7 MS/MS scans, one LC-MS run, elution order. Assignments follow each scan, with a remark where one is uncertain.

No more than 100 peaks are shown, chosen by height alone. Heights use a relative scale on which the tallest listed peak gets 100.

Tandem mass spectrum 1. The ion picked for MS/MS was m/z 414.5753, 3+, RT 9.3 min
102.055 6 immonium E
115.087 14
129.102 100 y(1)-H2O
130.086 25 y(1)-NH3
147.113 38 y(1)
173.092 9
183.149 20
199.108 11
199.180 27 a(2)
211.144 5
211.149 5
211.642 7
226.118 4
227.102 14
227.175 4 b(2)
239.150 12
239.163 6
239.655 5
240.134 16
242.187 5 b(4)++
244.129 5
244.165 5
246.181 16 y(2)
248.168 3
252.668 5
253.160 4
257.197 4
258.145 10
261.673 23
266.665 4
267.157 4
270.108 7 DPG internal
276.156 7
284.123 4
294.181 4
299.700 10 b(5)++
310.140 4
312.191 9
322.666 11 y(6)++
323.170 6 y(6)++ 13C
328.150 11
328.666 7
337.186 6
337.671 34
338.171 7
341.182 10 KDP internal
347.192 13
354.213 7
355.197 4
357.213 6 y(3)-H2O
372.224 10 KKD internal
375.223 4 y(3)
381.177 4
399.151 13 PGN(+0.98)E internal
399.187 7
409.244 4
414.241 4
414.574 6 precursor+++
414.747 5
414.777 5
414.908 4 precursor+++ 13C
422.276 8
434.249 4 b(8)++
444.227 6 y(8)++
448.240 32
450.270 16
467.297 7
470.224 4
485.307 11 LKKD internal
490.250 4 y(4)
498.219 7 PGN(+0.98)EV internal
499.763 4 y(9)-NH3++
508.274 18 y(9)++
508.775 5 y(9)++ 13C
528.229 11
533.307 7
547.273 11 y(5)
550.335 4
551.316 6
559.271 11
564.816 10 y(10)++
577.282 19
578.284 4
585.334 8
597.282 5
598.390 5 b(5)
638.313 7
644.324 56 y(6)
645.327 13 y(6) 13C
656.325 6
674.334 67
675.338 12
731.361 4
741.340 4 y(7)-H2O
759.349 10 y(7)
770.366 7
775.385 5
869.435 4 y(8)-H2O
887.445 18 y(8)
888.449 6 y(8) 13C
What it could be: {"LLKKDPGN(+0.98)EVK": "99%"}
Bonds covered: 10 of 10
Source protein: Enoyl-CoA delta isomerase 2 (ECI2, O75521)
Taxon: Homo sapiens

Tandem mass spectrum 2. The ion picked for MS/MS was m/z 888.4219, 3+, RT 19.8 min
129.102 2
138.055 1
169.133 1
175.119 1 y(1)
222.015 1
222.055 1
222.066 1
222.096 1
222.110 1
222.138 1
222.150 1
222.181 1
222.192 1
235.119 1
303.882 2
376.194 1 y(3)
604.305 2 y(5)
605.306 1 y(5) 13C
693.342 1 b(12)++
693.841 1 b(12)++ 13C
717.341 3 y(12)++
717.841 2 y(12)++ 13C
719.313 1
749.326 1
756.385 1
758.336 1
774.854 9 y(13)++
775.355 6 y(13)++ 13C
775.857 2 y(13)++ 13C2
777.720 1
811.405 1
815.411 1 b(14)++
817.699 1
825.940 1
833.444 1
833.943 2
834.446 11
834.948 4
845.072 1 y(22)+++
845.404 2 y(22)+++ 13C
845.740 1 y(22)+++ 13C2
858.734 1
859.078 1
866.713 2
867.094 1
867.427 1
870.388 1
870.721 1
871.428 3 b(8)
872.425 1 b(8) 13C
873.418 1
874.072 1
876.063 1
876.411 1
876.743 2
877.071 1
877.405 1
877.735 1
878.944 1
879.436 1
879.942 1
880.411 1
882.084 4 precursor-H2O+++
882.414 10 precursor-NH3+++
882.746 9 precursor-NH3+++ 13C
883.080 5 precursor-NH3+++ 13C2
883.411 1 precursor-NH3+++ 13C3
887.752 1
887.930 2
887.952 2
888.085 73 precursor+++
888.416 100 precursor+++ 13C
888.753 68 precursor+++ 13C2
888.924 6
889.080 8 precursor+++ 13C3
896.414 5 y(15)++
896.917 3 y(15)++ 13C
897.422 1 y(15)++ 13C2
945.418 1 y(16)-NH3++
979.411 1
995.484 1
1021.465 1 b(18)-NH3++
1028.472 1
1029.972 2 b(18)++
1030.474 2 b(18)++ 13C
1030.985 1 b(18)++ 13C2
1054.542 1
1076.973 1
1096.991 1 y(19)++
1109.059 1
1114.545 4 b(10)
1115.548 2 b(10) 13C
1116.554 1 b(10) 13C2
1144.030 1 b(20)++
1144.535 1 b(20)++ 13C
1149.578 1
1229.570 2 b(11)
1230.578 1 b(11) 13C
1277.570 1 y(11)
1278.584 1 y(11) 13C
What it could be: {"EALRQASDKDDRPFQGEDVENSR at M+1": "90%"}
Bonds covered: 10 of 22
Source protein: Afadin (AFDN, P55196)
Taxon: Homo sapiens

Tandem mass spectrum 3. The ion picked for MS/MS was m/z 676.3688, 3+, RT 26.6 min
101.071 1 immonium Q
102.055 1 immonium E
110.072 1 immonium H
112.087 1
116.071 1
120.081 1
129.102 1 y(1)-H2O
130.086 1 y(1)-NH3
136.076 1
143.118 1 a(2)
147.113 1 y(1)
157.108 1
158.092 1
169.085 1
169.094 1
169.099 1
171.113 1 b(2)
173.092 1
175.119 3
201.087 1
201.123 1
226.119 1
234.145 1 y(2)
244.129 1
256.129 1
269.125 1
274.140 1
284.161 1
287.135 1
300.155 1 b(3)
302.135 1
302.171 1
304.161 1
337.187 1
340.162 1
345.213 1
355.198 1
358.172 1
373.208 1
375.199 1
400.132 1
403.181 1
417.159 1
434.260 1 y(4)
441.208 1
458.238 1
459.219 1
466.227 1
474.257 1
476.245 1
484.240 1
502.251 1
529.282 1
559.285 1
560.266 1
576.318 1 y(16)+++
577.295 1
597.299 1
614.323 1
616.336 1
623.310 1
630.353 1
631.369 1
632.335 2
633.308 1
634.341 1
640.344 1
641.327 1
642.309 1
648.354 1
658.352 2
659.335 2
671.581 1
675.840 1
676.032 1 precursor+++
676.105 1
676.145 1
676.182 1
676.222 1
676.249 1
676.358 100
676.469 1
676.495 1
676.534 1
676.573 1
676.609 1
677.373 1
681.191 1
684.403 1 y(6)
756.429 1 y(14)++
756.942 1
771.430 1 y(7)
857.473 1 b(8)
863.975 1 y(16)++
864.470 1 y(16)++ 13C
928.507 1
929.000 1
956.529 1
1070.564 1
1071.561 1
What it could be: {"GLESQTKLVNGQSHISLSK at M+1": "90%"}
Bonds covered: 9 of 18

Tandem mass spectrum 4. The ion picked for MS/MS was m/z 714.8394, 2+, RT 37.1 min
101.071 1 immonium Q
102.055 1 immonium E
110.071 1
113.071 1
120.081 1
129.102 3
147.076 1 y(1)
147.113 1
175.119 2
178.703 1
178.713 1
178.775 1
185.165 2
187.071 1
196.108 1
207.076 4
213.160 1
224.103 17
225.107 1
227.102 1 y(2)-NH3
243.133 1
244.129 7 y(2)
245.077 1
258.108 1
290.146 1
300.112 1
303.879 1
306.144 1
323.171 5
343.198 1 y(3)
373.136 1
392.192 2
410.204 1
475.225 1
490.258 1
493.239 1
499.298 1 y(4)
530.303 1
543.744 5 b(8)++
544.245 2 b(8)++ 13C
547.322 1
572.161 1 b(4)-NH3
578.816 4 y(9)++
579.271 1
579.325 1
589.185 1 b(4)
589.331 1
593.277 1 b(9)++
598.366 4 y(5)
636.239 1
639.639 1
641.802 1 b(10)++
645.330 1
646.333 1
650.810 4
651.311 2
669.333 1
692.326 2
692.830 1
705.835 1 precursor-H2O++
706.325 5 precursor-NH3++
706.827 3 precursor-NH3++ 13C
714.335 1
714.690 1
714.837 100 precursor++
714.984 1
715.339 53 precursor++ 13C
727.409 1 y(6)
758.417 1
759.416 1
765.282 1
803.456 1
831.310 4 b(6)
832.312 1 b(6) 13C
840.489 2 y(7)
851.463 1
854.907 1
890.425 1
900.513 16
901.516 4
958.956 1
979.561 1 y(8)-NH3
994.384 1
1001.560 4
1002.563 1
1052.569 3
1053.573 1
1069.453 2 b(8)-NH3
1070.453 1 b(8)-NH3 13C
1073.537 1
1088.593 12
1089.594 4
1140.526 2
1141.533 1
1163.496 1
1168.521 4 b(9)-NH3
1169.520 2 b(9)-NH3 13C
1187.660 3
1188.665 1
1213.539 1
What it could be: {"C(+39.99)EC(+57.02)RLEVRVPQ": "75%"}

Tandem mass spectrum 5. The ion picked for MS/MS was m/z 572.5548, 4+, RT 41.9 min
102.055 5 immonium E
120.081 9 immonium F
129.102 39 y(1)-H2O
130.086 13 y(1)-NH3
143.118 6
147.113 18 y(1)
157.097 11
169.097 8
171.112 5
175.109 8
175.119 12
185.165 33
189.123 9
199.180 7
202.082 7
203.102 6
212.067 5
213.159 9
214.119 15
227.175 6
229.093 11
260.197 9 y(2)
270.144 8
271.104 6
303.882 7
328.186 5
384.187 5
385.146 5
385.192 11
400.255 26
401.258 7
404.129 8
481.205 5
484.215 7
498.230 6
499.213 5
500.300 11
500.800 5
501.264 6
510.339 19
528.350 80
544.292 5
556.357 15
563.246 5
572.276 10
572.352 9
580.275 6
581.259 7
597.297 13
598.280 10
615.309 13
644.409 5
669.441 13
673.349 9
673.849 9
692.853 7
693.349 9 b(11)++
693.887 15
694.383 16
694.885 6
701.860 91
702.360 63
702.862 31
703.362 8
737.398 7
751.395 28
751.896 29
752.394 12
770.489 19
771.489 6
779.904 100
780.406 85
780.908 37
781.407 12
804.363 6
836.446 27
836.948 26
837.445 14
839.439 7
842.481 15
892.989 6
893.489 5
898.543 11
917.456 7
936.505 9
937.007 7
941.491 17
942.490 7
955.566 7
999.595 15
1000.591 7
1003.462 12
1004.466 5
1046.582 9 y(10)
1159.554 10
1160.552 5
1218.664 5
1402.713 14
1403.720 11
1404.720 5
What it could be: {"MVRWFHRDLSGLDAETLLK": "30%", "LTESLAM(+15.99)APASAVSGLYFSNLK at M+1": "15%"}

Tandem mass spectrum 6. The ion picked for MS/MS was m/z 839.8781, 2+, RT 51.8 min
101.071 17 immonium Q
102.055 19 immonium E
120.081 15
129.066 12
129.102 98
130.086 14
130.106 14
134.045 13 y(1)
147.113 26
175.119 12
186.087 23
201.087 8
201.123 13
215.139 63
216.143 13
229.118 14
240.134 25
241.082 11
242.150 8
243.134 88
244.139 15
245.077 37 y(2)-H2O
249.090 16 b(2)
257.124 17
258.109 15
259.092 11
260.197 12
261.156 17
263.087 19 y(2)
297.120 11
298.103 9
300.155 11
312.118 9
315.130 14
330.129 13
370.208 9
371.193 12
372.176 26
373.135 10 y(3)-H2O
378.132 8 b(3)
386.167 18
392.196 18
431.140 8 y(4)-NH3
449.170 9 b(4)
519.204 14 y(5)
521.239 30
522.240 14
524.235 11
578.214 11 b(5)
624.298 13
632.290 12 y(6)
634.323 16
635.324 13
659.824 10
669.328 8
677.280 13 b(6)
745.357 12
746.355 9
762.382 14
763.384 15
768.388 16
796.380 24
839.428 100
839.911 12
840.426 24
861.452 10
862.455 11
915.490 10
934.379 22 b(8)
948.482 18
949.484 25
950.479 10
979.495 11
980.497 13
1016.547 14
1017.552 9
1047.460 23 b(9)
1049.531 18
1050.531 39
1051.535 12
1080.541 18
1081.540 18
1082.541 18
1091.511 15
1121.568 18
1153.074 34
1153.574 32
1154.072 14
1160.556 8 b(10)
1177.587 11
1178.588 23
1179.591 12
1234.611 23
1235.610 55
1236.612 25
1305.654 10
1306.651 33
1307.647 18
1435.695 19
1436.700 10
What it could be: {"M(+15.99)TEAEVEQLLAGQED": "90%"}
Bonds covered: 10 of 14
Source protein: Myosin light chain 4 (MYL4, P12829)
Taxon: Homo sapiens

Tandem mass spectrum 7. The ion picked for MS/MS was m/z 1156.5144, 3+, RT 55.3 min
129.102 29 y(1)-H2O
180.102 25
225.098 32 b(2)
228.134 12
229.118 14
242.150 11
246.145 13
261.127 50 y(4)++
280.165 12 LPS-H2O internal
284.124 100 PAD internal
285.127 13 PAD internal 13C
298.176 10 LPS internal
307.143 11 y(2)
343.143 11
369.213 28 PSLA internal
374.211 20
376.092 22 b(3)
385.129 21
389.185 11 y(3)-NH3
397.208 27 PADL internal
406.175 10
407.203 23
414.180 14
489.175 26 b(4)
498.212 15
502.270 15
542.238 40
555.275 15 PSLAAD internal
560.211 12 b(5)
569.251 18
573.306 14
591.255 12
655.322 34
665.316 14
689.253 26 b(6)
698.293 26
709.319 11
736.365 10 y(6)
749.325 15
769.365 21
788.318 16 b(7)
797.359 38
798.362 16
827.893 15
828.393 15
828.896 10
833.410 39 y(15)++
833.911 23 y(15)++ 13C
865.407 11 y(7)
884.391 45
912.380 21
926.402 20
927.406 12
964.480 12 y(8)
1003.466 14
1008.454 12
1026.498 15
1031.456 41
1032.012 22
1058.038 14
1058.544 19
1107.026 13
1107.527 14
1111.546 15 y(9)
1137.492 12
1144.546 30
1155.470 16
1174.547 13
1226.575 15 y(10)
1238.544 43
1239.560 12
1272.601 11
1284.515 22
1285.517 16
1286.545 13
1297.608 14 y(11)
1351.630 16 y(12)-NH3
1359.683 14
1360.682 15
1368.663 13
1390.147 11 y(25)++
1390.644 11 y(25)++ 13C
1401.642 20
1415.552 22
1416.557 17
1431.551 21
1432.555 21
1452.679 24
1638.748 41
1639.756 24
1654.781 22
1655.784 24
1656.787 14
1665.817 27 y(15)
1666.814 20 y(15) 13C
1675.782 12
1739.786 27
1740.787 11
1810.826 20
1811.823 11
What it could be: {"SHC(+47.98)IAEVENDEMPADLPSLAADFVESKDVC(+57.02)K": "90%"}
Bonds covered: 15 of 30
Source protein: Albumin (ALB, P02768)
Taxon: Homo sapiens

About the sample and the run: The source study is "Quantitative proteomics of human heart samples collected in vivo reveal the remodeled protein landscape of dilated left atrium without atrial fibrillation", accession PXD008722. Derived from Homo sapiens. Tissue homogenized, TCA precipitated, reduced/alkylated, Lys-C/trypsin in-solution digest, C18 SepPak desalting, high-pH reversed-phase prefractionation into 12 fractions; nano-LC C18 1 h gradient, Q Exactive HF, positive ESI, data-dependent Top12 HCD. Conditions of this sample: material: right atrium biopsy; clinical group: mitral valve regurgitation; fraction: 8. Digestion enzyme: trypsin. Note that fragmentation was by HCD.